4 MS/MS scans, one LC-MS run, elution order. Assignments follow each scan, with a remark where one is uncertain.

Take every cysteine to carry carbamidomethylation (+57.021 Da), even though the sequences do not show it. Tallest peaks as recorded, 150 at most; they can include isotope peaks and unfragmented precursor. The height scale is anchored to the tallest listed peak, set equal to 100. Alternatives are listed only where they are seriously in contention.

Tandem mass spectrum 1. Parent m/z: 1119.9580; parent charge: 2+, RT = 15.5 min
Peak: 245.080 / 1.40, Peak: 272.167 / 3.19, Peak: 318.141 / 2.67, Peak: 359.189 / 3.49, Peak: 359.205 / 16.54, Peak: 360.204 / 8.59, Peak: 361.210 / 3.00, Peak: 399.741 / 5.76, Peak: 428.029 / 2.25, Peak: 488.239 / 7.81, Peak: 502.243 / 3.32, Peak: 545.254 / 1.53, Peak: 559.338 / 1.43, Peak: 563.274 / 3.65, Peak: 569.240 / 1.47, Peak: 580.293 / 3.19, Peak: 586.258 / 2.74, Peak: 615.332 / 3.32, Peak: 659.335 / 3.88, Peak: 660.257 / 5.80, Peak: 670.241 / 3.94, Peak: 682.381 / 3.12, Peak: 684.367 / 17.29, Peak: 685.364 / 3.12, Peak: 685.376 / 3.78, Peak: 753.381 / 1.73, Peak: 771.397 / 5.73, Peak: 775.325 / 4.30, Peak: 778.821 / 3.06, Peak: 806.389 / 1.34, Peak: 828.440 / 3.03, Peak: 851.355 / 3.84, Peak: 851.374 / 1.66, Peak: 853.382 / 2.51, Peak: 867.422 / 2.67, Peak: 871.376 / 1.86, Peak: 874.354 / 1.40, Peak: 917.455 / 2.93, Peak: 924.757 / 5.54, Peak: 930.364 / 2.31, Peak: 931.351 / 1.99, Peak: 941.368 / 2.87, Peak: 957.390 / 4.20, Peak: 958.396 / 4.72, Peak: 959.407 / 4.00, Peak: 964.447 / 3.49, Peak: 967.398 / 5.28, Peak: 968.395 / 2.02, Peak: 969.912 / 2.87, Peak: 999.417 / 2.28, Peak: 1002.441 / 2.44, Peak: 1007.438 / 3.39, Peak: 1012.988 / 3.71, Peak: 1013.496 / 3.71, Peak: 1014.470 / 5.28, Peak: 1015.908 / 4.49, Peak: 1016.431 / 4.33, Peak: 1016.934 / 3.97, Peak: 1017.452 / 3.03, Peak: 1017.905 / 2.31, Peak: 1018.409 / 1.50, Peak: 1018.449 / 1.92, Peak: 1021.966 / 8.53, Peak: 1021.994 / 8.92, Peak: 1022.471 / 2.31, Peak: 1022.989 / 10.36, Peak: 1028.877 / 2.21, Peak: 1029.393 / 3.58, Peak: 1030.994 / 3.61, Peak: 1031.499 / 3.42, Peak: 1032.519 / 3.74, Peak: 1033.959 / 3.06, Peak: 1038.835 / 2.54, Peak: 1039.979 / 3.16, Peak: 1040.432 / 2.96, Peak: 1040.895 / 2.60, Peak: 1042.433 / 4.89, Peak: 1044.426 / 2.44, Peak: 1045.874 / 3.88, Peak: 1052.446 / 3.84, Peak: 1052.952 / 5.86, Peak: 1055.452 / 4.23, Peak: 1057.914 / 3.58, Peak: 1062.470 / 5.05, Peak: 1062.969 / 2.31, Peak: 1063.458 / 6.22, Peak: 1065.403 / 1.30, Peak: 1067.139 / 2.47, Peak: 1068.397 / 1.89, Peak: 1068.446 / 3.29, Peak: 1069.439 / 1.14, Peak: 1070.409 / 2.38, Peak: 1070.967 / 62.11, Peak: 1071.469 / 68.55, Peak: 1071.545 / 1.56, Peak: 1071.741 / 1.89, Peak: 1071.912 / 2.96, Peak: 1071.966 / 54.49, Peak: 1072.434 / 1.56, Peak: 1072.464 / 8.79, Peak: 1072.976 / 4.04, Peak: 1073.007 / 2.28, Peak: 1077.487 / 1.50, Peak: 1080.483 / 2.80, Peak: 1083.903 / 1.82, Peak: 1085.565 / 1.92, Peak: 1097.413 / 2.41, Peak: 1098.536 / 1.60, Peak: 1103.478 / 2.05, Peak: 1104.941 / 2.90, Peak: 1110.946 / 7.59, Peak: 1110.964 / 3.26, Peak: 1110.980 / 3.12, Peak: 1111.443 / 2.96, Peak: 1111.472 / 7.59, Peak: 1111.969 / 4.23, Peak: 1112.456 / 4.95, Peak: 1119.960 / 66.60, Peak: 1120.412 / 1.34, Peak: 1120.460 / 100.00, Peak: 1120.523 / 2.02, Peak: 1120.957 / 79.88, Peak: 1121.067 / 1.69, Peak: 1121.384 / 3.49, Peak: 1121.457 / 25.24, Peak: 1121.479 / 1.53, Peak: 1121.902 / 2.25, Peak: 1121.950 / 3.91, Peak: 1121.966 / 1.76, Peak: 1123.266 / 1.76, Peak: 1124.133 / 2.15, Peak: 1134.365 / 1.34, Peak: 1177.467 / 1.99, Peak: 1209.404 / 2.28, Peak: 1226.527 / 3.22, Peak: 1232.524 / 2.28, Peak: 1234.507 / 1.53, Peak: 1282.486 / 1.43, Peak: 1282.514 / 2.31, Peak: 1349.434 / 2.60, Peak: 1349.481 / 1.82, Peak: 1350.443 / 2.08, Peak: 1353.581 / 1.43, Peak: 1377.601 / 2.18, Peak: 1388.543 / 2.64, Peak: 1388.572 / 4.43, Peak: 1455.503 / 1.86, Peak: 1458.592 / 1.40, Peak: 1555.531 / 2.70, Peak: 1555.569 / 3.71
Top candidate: HAQRS(ph)PEASQTDS(ph)PVESPR (confidence 0.75); HAQRS(ph)PEASQT(ph)DSPVESPR (confidence 0.15); HAQRS(ph)PEAS(ph)QTDSPVESPR (confidence 0.05)
Ion assignments (best match): 272.167 = y(2) | 359.205 = y(3) | 488.239 = y(4) | 684.367 = y(6) | 851.355 = y(7) | 1282.514 = y(11) | 1353.581 = y(12) | 1015.908 = y(17) 2+ | 660.257 = b(5) | 957.390 = b(8) | 1044.426 = b(9) | 1388.572 = b(12) | 1555.569 = b(13) | 753.381 = y(7)-H3PO4 | 1177.467 = y(10)-H2O | 1002.441 = y(18)-H3PO4 2+ | 1042.433 = y(18)-H2O 2+ | 659.335 = b(6)-H3PO4 | 1016.431 = a(9) | 1070.967 = precursor-H3PO4 2+ | 1110.964 = precursor-H2O 2+ | 1119.960 = precursor 2+ | 685.364 = y(6) M+1 | 685.376 = y(6) M+1 | 958.396 = b(8) M+1 | 959.407 = b(8) M+2 | 1071.469 = precursor-H3PO4 2+ M+1 | 1111.472 = precursor-H2O 2+ M+1 | 1111.969 = precursor-H2O 2+ M+2 | 1120.460 = precursor 2+ M+1 | 1120.957 = precursor 2+ M+2 | 1121.457 = precursor 2+ M+3

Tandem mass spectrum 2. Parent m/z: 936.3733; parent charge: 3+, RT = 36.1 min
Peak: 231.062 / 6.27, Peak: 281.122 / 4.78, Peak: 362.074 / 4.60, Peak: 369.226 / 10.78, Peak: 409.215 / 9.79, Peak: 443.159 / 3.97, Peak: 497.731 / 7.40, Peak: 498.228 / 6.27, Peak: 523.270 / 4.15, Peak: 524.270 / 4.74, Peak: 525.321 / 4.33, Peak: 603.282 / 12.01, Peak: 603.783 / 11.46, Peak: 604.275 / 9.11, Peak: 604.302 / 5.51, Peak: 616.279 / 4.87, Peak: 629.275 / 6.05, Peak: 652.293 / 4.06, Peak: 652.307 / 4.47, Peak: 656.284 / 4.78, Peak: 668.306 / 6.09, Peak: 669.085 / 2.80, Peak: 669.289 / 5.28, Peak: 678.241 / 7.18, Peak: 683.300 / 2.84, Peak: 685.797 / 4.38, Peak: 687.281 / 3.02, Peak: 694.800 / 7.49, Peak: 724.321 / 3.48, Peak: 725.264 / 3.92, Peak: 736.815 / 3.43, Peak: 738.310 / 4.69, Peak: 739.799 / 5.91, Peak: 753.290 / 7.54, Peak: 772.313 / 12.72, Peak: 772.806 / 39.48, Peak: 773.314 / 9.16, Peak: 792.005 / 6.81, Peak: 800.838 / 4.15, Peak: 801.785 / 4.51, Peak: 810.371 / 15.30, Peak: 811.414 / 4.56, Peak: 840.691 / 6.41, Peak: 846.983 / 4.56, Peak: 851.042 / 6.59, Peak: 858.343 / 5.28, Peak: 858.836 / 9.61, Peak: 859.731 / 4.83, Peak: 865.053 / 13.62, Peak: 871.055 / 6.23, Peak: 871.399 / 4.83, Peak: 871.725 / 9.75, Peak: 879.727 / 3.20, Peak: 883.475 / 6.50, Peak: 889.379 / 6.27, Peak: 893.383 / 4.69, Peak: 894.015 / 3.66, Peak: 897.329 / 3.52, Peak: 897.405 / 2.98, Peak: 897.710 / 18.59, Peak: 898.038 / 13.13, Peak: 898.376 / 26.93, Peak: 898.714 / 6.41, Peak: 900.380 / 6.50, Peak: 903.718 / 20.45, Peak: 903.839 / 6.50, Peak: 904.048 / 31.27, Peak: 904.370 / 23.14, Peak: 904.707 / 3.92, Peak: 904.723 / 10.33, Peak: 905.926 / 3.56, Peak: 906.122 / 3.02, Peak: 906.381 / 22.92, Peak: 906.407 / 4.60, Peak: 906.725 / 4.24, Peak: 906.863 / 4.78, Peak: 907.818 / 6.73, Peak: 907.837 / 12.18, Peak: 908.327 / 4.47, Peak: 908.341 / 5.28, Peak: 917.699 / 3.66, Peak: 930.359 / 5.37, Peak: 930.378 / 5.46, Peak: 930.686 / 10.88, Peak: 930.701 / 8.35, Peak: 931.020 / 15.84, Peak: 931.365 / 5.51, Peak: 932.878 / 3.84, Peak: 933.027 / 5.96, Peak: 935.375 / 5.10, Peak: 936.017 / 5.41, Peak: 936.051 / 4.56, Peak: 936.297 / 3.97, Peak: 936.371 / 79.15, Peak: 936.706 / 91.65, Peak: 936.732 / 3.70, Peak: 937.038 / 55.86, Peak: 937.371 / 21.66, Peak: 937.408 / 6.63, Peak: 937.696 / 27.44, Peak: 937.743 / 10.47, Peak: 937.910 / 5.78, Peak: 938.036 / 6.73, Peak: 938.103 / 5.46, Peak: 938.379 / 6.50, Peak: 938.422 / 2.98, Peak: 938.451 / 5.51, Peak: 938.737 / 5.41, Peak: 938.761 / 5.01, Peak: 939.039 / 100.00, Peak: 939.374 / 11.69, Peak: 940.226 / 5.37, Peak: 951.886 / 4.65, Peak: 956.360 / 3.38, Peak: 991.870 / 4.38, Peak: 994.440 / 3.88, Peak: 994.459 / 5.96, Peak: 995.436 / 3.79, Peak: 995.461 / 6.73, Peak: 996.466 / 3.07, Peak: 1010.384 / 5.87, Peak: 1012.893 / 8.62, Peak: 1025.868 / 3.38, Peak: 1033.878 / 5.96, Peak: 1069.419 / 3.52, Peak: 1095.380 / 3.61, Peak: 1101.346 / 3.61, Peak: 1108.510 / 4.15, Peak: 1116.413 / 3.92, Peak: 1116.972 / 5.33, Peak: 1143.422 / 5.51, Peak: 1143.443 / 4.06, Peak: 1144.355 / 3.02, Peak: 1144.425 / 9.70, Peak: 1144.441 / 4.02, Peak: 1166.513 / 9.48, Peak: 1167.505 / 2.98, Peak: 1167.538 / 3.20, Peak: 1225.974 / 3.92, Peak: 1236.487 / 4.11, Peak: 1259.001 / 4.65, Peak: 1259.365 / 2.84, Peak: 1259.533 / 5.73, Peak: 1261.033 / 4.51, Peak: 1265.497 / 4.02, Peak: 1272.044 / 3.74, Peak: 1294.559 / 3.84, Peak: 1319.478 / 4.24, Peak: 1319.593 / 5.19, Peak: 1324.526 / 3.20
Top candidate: S(ph)VCGHLENTSVGNS(ph)PNPSSAENSFR (confidence 0.60); SVCGHLENT(ph)SVGNS(ph)PNPSSAENSFR (confidence 0.15); SVCGHLENTS(ph)VGNS(ph)PNPSSAENSFR (confidence 0.10)
Ion assignments (best match): 409.215 = y(3) | 523.270 = y(4) | 652.307 = y(5) | 810.371 = y(7) | 897.405 = y(8) | 994.459 = y(9) | 497.731 = y(9) 2+ | 1108.510 = y(10) | 603.282 = y(11) 2+ | 772.313 = y(14) 2+ | 801.785 = b(14) 2+ | 694.800 = y(13)-H3PO4 2+ | 1166.513 = b(11)-H3PO4 | 669.289 = b(13)-H3PO4 2+ | 858.343 = b(16)-H3PO4 2+ | 906.863 = b(17)-H3PO4 2+ | 1033.878 = b(19)-H2O 2+ | 1069.419 = b(20)-H2O 2+ | 903.718 = precursor-H3PO4 3+ | 930.378 = precursor-H2O 3+ | 930.686 = precursor-NH3 3+ | 936.371 = precursor 3+ | 603.783 = y(11) 2+ M+1 | 904.048 = precursor-H3PO4 3+ M+1 | 931.020 = precursor-NH3 3+ M+1 | 936.706 = precursor 3+ M+1 | 937.038 = precursor 3+ M+2 | 937.371 = precursor 3+ M+3 | 995.461 = y(9) M+1 | 996.466 = y(9) M+2

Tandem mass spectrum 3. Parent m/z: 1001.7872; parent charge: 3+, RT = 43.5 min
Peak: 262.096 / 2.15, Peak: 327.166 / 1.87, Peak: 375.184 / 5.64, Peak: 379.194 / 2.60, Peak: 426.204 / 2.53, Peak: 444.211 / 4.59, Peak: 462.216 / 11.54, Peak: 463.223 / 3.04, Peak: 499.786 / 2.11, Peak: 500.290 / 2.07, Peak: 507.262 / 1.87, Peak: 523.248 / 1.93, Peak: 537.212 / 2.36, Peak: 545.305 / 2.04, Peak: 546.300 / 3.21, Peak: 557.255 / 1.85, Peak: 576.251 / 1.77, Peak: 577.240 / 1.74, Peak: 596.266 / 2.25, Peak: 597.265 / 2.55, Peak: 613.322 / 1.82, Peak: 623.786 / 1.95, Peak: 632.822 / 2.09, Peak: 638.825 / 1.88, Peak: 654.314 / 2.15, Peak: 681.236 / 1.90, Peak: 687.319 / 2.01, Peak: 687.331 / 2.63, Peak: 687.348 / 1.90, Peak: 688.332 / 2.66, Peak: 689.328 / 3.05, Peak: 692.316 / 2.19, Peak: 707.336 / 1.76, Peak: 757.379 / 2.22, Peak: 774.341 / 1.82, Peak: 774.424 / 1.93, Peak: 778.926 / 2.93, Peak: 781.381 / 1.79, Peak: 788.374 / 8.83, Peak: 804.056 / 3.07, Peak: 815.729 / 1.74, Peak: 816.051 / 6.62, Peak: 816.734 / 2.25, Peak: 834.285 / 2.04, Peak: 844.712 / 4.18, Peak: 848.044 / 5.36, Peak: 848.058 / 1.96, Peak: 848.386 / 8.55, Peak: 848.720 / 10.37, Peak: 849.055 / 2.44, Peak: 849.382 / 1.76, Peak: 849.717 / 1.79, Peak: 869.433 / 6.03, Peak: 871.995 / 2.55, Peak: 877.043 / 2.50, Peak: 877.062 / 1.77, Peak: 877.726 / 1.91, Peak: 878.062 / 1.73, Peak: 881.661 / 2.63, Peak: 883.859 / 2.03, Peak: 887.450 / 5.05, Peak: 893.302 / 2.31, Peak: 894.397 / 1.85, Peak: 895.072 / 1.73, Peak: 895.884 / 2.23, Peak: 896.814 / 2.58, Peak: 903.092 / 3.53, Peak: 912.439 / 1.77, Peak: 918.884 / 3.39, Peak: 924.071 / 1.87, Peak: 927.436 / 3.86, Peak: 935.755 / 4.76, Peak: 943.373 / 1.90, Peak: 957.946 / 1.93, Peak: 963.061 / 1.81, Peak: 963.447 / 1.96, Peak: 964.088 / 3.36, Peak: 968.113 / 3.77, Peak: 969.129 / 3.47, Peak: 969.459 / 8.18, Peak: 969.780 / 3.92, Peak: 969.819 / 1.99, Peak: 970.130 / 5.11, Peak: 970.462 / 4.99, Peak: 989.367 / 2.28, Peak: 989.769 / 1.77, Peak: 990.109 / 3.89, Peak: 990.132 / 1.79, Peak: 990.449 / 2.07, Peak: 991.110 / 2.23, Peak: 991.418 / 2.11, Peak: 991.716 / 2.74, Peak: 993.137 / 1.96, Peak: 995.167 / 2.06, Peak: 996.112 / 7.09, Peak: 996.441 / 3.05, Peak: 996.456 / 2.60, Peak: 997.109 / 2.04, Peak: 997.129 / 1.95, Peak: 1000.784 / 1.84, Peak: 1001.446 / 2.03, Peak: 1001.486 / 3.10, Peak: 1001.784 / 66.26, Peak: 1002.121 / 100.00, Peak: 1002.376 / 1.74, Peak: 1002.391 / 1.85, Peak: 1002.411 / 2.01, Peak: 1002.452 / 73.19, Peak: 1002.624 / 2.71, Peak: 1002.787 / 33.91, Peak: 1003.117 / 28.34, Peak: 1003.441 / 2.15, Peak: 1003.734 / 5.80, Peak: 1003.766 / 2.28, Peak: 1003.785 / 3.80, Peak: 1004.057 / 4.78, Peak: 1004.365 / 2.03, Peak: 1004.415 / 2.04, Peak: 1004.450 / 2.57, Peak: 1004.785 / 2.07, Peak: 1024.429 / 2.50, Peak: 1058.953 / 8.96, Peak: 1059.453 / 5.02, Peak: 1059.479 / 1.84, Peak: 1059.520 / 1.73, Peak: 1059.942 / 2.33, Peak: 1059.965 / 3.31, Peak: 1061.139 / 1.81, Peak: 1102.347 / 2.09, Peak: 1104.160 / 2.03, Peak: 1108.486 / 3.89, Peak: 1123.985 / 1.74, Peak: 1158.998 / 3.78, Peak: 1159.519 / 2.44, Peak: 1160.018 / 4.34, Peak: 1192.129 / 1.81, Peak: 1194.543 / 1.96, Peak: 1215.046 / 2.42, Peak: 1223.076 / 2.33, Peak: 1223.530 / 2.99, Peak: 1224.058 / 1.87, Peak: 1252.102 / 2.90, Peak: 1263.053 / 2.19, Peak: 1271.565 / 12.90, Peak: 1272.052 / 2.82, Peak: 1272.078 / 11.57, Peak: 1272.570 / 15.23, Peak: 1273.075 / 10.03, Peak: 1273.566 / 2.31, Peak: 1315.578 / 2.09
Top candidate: LSSSSPGATVSPSSSDAEY(ph)DKLPDADLAR (confidence 0.60); LSSSSPGATVSPSSS(ph)DAEYDKLPDADLAR (confidence 0.10); LSSSSPGATVSPS(ph)SSDAEYDKLPDADLAR (confidence 0.05); LSSSSPGATVSPSS(ph)SDAEYDKLPDADLAR (confidence 0.05)
Ion assignments (best match): 545.305 = y(5) | 757.379 = y(7) | 379.194 = y(7) 2+ | 499.786 = y(9) 2+ | 1058.953 = y(19) 2+ | 1108.486 = y(20) 2+ | 1158.998 = y(21) 2+ | 1194.543 = y(22) 2+ | 1271.565 = y(24) 2+ | 964.088 = y(28) 3+ | 375.184 = b(4) | 462.216 = b(5) | 687.331 = b(8) | 788.374 = b(9) | 887.450 = b(10) | 1123.985 = b(22) 2+ | 1263.053 = y(24)-NH3 2+ | 444.211 = b(5)-H2O | 869.433 = b(10)-H2O | 969.129 = precursor-H3PO4 3+ | 996.112 = precursor-NH3 3+ | 1001.784 = precursor 3+ | 327.166 = int(PGAT) | 463.223 = b(5) M+1 | 500.290 = y(9) 2+ M+1 | 969.459 = precursor-H3PO4 3+ M+1 | 996.441 = precursor-NH3 3+ M+1 | 1002.121 = precursor 3+ M+1 | 1059.453 = y(19) 2+ M+1 | 1272.078 = y(24) 2+ M+1 | 1272.570 = y(24) 2+ M+2 | 1273.075 = y(24) 2+ M+3

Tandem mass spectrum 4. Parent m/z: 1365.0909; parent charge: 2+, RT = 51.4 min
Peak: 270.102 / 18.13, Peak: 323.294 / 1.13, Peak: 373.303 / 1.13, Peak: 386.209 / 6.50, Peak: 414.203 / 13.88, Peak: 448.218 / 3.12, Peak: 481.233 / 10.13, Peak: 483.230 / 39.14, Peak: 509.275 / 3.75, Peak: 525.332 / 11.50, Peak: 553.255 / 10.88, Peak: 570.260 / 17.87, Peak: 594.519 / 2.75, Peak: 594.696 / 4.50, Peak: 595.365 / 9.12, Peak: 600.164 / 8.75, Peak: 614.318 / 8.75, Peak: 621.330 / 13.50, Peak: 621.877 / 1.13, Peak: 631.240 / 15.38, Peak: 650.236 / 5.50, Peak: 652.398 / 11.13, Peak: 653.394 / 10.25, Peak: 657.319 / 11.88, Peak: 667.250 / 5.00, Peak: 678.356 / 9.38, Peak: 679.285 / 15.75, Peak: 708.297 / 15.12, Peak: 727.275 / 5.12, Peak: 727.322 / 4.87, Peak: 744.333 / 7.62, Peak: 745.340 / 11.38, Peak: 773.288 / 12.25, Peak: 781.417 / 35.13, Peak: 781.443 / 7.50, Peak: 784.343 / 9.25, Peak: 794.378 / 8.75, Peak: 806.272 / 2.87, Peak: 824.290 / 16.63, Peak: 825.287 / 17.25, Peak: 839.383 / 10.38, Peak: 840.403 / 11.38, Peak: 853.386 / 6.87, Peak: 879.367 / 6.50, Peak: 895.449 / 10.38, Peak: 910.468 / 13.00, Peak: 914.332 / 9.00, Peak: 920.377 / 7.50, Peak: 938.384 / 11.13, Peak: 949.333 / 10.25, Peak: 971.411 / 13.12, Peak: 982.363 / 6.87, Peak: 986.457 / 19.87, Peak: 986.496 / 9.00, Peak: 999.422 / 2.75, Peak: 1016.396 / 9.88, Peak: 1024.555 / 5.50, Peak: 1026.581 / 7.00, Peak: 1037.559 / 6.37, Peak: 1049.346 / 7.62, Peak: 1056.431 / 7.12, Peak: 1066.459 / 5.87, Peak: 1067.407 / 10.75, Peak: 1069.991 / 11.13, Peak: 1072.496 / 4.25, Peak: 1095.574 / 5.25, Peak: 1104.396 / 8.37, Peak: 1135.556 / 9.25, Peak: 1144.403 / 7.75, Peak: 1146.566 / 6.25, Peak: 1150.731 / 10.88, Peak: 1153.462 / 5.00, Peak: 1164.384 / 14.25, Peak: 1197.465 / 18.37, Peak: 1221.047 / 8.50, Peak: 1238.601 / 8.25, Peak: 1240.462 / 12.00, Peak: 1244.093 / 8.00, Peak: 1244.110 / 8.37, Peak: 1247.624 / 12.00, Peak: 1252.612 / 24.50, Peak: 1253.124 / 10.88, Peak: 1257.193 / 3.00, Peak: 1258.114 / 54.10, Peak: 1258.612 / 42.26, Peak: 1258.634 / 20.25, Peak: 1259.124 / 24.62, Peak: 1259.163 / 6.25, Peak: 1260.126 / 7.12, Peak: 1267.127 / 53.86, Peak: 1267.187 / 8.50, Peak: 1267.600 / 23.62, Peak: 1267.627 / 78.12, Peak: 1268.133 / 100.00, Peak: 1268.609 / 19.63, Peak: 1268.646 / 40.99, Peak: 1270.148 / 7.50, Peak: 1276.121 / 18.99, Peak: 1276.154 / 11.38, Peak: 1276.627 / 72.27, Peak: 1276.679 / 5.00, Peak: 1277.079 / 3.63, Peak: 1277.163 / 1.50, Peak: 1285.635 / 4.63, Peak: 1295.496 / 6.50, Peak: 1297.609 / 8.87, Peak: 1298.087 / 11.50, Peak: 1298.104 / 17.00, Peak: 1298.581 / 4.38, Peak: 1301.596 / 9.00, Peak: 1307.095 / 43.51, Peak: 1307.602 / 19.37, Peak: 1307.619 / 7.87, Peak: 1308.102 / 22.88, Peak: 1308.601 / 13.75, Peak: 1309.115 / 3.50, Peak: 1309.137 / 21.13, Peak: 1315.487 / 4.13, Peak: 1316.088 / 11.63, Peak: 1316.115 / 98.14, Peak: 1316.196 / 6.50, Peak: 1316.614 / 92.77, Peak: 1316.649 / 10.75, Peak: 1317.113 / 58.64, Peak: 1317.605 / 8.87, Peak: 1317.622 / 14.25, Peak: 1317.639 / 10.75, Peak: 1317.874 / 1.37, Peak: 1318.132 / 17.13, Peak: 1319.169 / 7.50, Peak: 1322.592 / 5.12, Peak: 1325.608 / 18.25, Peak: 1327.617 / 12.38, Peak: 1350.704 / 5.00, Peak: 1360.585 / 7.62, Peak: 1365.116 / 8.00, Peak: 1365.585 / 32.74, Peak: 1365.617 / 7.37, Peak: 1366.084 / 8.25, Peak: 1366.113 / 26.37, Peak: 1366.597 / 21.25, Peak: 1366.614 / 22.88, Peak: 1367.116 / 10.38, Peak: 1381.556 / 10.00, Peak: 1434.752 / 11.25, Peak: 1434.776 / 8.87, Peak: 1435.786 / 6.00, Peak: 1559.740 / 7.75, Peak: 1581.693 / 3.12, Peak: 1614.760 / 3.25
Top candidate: RQES(ph)SSS(ph)LEMPSGVALEEGAHVLR (confidence 0.30); RQES(ph)SS(ph)SLEMPSGVALEEGAHVLR (confidence 0.20); RQESS(ph)SS(ph)LEMPSGVALEEGAHVLR (confidence 0.15); RQESS(ph)S(ph)SLEMPSGVALEEGAHVLR (confidence 0.05)
Ion assignments (best match): 595.365 = y(5) | 652.398 = y(6) | 781.443 = y(7) | 910.468 = y(8) | 1434.776 = y(14) | 414.203 = b(3) | 1164.384 = b(9) | 895.449 = y(17)-H2O 2+ | 483.230 = b(4)-H3PO4 | 570.260 = b(5)-H3PO4 | 650.236 = b(5)-H2O | 824.290 = b(7)-H3PO4 | 1197.465 = b(10)-H3PO4 | 1381.556 = b(12)-H3PO4 | 386.209 = a(3) | 1316.115 = precursor-H3PO4 2+ | 825.287 = b(7)-H3PO4 M+1 | 1316.614 = precursor-H3PO4 2+ M+1 | 1317.113 = precursor-H3PO4 2+ M+2 | 1317.605 = precursor-H3PO4 2+ M+3 | 1317.622 = precursor-H3PO4 2+ M+3 | 1435.786 = y(14) M+1

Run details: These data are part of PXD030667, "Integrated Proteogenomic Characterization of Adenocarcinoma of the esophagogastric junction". Species sampled: Homo sapiens. The protease here was trypsin. Run on autoflex.